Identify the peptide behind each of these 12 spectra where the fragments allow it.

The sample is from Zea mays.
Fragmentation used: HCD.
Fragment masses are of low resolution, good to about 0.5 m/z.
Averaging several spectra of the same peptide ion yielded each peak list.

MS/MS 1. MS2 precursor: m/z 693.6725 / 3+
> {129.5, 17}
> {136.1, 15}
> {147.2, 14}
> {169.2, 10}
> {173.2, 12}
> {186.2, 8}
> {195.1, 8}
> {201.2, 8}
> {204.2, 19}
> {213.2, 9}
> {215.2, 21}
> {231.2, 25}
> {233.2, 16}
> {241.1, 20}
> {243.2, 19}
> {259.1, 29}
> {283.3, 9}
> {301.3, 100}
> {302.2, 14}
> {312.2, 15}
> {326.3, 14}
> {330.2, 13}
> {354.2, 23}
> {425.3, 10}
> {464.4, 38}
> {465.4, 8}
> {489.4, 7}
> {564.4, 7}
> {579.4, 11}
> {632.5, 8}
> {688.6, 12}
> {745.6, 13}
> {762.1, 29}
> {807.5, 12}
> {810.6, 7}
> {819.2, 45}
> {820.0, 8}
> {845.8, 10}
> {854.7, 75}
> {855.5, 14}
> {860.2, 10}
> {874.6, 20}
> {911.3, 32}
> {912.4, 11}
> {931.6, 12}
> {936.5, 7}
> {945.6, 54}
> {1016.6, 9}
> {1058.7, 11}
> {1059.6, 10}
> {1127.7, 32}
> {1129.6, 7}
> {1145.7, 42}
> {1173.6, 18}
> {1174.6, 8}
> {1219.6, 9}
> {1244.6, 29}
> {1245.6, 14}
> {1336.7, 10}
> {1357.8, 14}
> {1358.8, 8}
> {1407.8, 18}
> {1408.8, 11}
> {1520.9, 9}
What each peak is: 136.1 -> imm Y, 147.2 -> y1, 186.2 -> y2-H2O, 204.2 -> y2, 231.2 -> a2, 241.1 -> b2-H2O, 259.1 -> b2, 283.3 -> y3-H2O, 301.3 -> y3, 354.2 -> b3-H2O, 425.3 -> b4-H2O, 464.4 -> y4, 465.4 -> y4+i, 579.4 -> y5, 688.6 -> y12(2+), 762.1 -> y13(2+), 807.5 -> y7, 819.2 -> y14(2+), 854.7 -> y15(2+), 911.3 -> y16(2+), 936.5 -> y8, 1219.6 -> y11, 1357.8 -> y12-H2O, 1358.8 -> y12-H2O+i
Call: EEIANFRPSVEDLDYPGK
Confidence in the match: 0.99

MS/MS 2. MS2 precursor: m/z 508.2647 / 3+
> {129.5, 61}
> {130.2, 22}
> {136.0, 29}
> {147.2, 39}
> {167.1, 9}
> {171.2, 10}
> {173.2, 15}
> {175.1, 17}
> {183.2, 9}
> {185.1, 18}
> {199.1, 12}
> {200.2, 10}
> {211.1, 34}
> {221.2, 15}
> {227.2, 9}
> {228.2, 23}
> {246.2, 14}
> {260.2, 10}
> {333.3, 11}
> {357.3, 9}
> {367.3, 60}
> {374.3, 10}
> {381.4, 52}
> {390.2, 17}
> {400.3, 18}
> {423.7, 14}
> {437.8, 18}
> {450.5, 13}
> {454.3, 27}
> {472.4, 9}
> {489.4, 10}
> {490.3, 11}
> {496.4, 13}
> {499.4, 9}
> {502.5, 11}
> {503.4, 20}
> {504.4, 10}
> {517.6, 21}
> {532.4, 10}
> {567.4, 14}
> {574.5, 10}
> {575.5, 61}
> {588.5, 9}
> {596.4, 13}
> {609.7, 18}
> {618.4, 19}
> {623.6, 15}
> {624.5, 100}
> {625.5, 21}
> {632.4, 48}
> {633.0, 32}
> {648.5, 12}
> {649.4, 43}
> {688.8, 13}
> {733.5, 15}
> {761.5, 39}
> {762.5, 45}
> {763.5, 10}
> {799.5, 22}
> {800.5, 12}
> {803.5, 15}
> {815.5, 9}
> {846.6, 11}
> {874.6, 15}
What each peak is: 147.2 -> y1, 260.2 -> y2, 357.3 -> y3-NH3 or y9(3+), 374.3 -> y3, 381.4 -> b7(2+), 437.8 -> b8(2+), 450.5 -> y7(2+), 454.3 -> b4, 489.4 -> y4, 502.5 -> precursor-H2O(3+), 567.4 -> b5, 575.5 -> b10(2+), 624.5 -> b6, 625.5 -> b6+i, 632.4 -> b11(2+), 648.5 -> y11(2+), 649.4 -> y5, 761.5 -> b7, 762.5 -> y6, 763.5 -> y6+i, 874.6 -> b8
Call: ARPELGHLC[Carbamidomethyl]DNLK
Confidence in the match: 0.99

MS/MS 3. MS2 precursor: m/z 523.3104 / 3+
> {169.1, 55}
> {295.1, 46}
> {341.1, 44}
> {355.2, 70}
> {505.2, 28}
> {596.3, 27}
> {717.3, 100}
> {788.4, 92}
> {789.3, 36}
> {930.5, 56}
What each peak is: 295.1 -> y6(2+), 341.1 -> y3-H2O, 355.2 -> b4 or b8(2+), 596.3 -> b14-H2O(2+), 717.3 -> y7, 788.4 -> y8, 789.3 -> y8+i, 930.5 -> y10
Call: ALAVLGLAAAESAAALR
Confidence in the match: 0.90

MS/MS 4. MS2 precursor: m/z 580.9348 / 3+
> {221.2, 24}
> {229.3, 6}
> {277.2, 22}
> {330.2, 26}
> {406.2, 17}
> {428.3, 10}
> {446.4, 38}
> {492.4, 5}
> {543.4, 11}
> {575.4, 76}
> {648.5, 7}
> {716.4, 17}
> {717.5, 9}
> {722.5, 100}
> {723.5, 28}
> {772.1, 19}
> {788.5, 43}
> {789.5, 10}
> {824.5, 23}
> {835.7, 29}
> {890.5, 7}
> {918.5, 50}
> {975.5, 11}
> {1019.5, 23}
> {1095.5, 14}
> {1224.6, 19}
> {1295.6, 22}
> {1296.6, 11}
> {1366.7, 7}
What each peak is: 229.3 -> y2-NH3, 428.3 -> y4-H2O, 446.4 -> y4, 543.4 -> b4, 575.4 -> y5, 648.5 -> b10(2+), 722.5 -> y6, 723.5 -> y6+i, 835.7 -> y13(2+), 890.5 -> a7, 918.5 -> b7, 1019.5 -> b8, 1295.6 -> b10, 1296.6 -> b10+i
Call: AEWREDMTFEEAVK
Confidence in the match: 0.90

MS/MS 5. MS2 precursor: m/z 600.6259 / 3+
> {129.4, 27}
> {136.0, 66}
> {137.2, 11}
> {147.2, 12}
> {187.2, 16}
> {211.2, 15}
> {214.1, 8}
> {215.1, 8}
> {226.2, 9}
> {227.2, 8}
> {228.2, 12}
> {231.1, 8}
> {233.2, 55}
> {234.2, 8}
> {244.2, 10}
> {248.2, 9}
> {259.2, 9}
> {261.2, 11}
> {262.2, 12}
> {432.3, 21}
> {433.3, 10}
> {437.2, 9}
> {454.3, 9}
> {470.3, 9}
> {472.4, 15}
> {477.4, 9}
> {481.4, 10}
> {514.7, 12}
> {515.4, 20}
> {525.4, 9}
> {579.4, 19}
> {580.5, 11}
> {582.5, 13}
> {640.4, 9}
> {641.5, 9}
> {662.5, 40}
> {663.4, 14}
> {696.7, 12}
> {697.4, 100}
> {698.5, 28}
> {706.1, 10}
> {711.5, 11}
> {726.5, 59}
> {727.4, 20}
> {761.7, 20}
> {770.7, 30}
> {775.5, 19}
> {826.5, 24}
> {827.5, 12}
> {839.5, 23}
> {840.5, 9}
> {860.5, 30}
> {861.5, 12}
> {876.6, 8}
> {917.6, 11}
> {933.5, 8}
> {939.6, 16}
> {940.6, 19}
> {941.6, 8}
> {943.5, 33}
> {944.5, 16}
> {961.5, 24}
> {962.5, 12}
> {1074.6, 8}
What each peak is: 136.0 -> imm Y, 147.2 -> y1, 211.2 -> b2-NH3, 228.2 -> b2, 244.2 -> y2-H2O, 262.2 -> y2, 432.3 -> y4, 437.2 -> b4-NH3, 454.3 -> b4, 472.4 -> b9-H2O(2+), 481.4 -> b9(2+), 525.4 -> b5, 579.4 -> y5, 582.5 -> b6, 697.4 -> b7, 698.5 -> b7+i, 726.5 -> y6, 727.4 -> y6+i, 839.5 -> y7, 840.5 -> y7+i, 860.5 -> b8, 861.5 -> b8+i, 933.5 -> a9, 940.6 -> y8, 941.6 -> y8+i, 943.5 -> b9-H2O, 944.5 -> b9-H2O+i, 961.5 -> b9, 962.5 -> b9+i, 1074.6 -> b10
Call: ARPEAGDYTIFM[Oxidation]GLDK
Confidence in the match: 0.99

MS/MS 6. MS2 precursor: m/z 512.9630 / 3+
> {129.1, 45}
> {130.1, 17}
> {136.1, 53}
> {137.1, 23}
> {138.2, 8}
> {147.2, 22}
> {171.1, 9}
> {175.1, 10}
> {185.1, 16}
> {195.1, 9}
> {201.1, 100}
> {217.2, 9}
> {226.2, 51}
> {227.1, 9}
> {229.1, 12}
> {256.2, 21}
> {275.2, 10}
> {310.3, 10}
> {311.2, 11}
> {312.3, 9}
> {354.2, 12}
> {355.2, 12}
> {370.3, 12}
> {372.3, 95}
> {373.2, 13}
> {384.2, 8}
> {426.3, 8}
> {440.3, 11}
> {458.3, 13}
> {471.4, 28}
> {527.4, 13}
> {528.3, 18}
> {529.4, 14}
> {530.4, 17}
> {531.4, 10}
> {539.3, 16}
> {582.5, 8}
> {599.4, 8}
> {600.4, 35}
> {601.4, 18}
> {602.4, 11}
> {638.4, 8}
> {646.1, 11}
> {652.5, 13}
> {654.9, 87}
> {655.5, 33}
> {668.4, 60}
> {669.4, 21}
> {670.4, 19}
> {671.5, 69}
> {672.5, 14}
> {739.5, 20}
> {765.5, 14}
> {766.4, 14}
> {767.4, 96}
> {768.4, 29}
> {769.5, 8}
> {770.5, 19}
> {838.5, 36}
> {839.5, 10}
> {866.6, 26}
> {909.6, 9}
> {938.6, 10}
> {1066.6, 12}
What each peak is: 129.1 -> y1-H2O, 147.2 -> y1, 201.1 -> a2, 229.1 -> b2, 275.2 -> y2, 372.3 -> y3, 373.2 -> y3+i, 384.2 -> b7(2+), 471.4 -> y4, 528.3 -> y10(2+), 539.3 -> b5, 600.4 -> y5, 601.4 -> y5+i, 654.9 -> y12(2+), 668.4 -> b6, 669.4 -> b6+i, 671.5 -> y6, 672.5 -> y6+i, 767.4 -> b7, 768.4 -> b7+i, 770.5 -> y7, 866.6 -> b8, 1066.6 -> b10
Call: DLPRGEVVAEVPKK
Confidence in the match: 0.99

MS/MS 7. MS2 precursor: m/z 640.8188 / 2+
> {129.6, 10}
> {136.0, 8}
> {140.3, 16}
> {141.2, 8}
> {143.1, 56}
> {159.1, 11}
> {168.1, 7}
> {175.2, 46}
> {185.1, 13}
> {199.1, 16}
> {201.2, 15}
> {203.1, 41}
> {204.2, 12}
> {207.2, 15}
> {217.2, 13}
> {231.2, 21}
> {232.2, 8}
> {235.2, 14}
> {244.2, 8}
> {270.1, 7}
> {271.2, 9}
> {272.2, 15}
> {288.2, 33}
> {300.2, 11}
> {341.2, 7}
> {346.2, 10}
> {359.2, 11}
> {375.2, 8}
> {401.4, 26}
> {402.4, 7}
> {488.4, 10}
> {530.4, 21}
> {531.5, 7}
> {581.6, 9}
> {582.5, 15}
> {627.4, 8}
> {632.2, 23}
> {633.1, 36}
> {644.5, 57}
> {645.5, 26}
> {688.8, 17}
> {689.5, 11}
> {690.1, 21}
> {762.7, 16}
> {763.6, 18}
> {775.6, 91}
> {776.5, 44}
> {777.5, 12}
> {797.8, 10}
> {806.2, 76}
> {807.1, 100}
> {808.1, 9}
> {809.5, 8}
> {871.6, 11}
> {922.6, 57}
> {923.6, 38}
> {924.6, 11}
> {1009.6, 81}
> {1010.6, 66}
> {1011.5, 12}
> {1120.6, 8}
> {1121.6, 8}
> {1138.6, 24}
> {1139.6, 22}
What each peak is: 143.1 -> b2, 175.2 -> y1, 244.2 -> a3, 270.1 -> y2-H2O, 271.2 -> y2-NH3, 272.2 -> b3, 288.2 -> y2, 341.2 -> b4-H2O, 359.2 -> b4, 401.4 -> y3, 402.4 -> y3+i, 530.4 -> y4, 531.5 -> y4+i, 627.4 -> y5-NH3, 644.5 -> y5, 645.5 -> y5+i, 775.6 -> y6, 776.5 -> y6+i, 922.6 -> y7, 923.6 -> y7+i, 1009.6 -> y8, 1010.6 -> y8+i, 1120.6 -> y9-H2O, 1138.6 -> y9
Call: AAESFMNEILR
Confidence in the match: 0.99

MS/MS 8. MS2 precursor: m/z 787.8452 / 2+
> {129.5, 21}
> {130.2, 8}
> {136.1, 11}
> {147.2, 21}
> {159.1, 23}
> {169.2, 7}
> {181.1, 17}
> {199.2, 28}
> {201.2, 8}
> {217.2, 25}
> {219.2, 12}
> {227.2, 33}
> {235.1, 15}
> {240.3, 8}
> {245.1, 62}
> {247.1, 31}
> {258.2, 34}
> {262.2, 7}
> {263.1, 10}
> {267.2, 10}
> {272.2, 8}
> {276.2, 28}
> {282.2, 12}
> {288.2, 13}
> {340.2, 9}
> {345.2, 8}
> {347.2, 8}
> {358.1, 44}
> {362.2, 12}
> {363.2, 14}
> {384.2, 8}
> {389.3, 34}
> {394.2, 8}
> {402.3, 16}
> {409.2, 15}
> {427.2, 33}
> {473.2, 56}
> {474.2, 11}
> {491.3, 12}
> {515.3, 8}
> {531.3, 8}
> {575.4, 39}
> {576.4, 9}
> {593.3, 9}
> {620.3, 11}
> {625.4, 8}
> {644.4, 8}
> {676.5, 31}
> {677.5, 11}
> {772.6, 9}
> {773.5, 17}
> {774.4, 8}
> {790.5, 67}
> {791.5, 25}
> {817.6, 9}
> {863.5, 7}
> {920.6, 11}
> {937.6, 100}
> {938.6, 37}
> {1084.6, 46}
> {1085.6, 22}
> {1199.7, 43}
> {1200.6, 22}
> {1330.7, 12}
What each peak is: 130.2 -> y1-NH3, 147.2 -> y1, 159.1 -> imm W, 217.2 -> a2, 227.2 -> b2-H2O, 245.1 -> b2, 258.2 -> y2-H2O, 276.2 -> y2, 358.1 -> b3-H2O, 389.3 -> y3, 473.2 -> b4-H2O, 474.2 -> b4-H2O+i, 491.3 -> b4, 575.4 -> y4, 576.4 -> y4+i, 620.3 -> b5-H2O, 676.5 -> y5, 677.5 -> y5+i, 773.5 -> y6-NH3, 774.4 -> y6-NH3+i, 790.5 -> y6, 791.5 -> y6+i, 920.6 -> y7-NH3, 937.6 -> y7, 938.6 -> y7+i, 1084.6 -> y8, 1085.6 -> y8+i, 1199.7 -> y9, 1200.6 -> y9+i, 1330.7 -> y10
Call: EDMDFFNTWIEK
Confidence in the match: 0.99

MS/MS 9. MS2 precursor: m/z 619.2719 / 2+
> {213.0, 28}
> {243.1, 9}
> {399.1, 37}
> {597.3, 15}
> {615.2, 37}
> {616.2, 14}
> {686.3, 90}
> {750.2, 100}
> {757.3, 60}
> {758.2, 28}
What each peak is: 399.1 -> b4-H2O, 750.2 -> y6
Call: EGETAAEVM[Oxidation]ER
Confidence in the match: 0.60
Close rivals: anything else, 0.40

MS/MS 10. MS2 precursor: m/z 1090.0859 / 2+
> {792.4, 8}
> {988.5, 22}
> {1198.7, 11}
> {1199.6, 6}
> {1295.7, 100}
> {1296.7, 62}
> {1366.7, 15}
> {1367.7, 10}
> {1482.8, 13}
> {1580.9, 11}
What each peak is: 792.4 -> y7, 988.5 -> y9, 1198.7 -> y11, 1199.6 -> y11+i, 1295.7 -> y12, 1296.7 -> y12+i, 1366.7 -> y13, 1367.7 -> y13+i, 1482.8 -> b14-H2O, 1580.9 -> y15
Call: EIQDIVDAPPLPVLSFSPNK
Confidence in the match: 0.90

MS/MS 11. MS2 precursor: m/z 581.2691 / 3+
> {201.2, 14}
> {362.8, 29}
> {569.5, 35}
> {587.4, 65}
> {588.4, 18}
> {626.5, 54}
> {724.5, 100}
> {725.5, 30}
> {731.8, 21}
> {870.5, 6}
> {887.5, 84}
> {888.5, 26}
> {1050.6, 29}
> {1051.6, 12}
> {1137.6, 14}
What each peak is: 362.8 -> y6(2+), 569.5 -> y9(2+), 587.4 -> y5, 588.4 -> y5+i, 626.5 -> y10(2+), 724.5 -> y6, 725.5 -> y6+i, 731.8 -> y12-H2O(2+) or y12-NH3(2+), 870.5 -> y7-NH3, 887.5 -> y7, 888.5 -> y7+i, 1050.6 -> y8, 1051.6 -> y8+i, 1137.6 -> y9
Call: DFLDNSYYHNNLAR
Confidence in the match: 0.90

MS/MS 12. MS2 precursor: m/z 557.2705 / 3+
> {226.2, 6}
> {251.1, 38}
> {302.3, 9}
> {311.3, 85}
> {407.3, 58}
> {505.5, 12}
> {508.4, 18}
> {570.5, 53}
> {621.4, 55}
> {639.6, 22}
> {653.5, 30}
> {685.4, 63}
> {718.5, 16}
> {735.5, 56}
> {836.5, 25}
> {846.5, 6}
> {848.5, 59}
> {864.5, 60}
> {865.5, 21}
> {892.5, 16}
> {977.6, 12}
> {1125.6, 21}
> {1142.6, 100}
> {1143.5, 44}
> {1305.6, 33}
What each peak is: 407.3 -> y3, 570.5 -> y4, 653.5 -> y10(2+), 685.4 -> y5, 848.5 -> y6, 977.6 -> y7, 1305.6 -> y10
Call: AHRVDNEYDYLFK
Confidence in the match: 0.99